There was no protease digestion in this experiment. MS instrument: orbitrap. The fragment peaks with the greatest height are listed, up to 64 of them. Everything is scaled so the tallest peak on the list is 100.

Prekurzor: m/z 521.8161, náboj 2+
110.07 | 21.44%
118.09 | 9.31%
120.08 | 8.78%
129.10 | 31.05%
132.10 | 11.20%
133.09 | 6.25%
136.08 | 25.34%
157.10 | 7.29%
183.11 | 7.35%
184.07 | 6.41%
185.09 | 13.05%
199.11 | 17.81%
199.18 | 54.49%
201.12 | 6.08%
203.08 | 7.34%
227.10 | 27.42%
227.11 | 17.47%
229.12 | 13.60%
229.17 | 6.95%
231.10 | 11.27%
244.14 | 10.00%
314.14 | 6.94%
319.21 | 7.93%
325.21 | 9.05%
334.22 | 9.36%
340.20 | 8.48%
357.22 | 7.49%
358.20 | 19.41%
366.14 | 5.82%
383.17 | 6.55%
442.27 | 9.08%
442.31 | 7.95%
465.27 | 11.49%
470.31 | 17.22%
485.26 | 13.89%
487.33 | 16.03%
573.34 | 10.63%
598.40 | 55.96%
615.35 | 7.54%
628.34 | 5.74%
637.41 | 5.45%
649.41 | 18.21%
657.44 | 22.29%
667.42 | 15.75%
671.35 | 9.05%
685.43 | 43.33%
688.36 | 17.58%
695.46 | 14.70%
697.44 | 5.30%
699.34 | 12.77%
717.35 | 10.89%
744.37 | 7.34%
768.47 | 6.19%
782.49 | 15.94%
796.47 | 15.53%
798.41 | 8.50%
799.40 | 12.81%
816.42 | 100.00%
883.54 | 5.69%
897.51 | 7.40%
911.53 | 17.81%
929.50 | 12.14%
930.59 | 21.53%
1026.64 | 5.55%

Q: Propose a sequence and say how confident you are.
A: SRILKSPEI (prob. 99%)

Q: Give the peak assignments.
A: 132.10 y1+ | 227.11 b2-NH3+ | 244.14 b2+ | 314.14 internal SPE | 334.22 b6-H2O++ | 340.20 b3-NH3+ | 357.22 b3+ | 358.20 y3+ | 442.31 a4+ | 470.31 b4+ | 598.40 b5+ | 657.44 a6+ | 667.42 b6-H2O+ | 685.43 b6+ | 782.49 b7+ | 883.54 a8+ | 911.53 b8+

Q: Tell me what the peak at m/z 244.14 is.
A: The ion b2+ accounts for m/z 244.14: the first 2 residues (SR), charge 1+.

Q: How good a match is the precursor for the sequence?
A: Theoretical m/z = 521.8164, thus error = -0.6 ppm.

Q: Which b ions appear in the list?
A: b2, b3, b4, b5, b6, b7 and b8.